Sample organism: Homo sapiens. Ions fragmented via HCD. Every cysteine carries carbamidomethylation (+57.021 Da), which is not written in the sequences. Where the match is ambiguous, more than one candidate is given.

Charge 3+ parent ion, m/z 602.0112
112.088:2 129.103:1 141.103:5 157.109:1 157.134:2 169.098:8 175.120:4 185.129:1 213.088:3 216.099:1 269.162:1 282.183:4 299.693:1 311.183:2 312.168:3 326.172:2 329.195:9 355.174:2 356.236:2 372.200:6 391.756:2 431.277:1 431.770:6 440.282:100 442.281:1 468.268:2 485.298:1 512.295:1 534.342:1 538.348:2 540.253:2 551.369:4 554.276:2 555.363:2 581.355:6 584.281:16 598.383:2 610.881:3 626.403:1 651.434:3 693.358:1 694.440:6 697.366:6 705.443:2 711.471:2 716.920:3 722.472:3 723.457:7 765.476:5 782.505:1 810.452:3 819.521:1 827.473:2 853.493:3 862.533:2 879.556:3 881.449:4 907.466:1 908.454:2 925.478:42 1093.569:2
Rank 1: TNRPDLLDPALLRPGR 50%; or TNRPDIIDPAILRPGR 50%
Fragment annotation (best match): 175.120 -> y1+, 329.195 -> y3+, 485.298 -> y4+, 598.383 -> y5+, 299.693 -> y5++, 711.471 -> y6+, 356.236 -> y6++, 782.505 -> y7+, 391.756 -> y7++, 879.556 -> y8+, 440.282 -> y8++, 610.881 -> y11++, 716.920 -> y13++, 216.099 -> b2+, 372.200 -> b3+, 584.281 -> b5+, 697.366 -> b6+, 810.452 -> b7+, 925.478 -> b8+, 1093.569 -> b10+, 157.109 -> y1-H2O+, 311.183 -> y3-H2O+, 312.168 -> y3-NH3+, 468.268 -> y4-NH3+, 581.355 -> y5-NH3+, 694.440 -> y6-NH3+, 765.476 -> y7-NH3+, 862.533 -> y8-NH3+, 431.770 -> y8-NH3++, 355.174 -> b3-NH3+, 907.466 -> b8-H2O+, 908.454 -> b8-NH3+, 141.103 -> internal-PA-CO, 157.134 -> internal-AL-CO, 169.098 -> internal-PA, 185.129 -> internal-AL, 213.088 -> internal-PD, 282.183 -> internal-PAL, 326.172 -> internal-PDL, 551.369 -> internal-PALLR, 112.088 -> immonium R-NH3